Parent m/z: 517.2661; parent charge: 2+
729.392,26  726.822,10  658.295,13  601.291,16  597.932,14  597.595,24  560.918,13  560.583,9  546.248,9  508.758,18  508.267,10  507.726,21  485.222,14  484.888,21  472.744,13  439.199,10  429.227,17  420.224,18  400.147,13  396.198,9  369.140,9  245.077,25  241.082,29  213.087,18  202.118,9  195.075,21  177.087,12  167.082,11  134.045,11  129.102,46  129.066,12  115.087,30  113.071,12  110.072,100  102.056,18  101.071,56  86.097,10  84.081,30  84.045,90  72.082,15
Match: TERVDKQSA, probability 0.55; else SERVEKQSA, probability 0.20
Another sequence also explains some of the peaks.
Measured neutral mass: 1032.518 Da
Fragment ions (first sequence): 72.082 immonium V, 84.045 immonium E-18, 84.081 immonium K-17, 101.071 immonium Q, 102.056 immonium E, 177.087 y(2), 213.087 b(2)-18, 420.224 b(7)-18^2, 429.227 b(7)^2, 472.744 b(8)^2, 508.267 prec-18^2, 508.758 prec-17^2, 601.291 b(5), 729.392 b(6)

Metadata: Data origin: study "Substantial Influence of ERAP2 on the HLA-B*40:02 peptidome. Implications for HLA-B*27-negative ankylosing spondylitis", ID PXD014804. The biological material was derived from Homo sapiens. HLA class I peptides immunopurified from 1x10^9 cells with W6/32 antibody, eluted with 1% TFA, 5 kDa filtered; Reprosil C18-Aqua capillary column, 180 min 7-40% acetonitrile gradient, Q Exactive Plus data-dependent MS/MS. Sample details: strain: HMy2.C1R transfected with HLA-B*40:02; material: B lymphoblastoid cells; extract: HLA class I-bound peptides (W6/32 immunoaffinity, acid elution). Enzyme field: none; sample not digested. The data were collected using HCD fragmentation.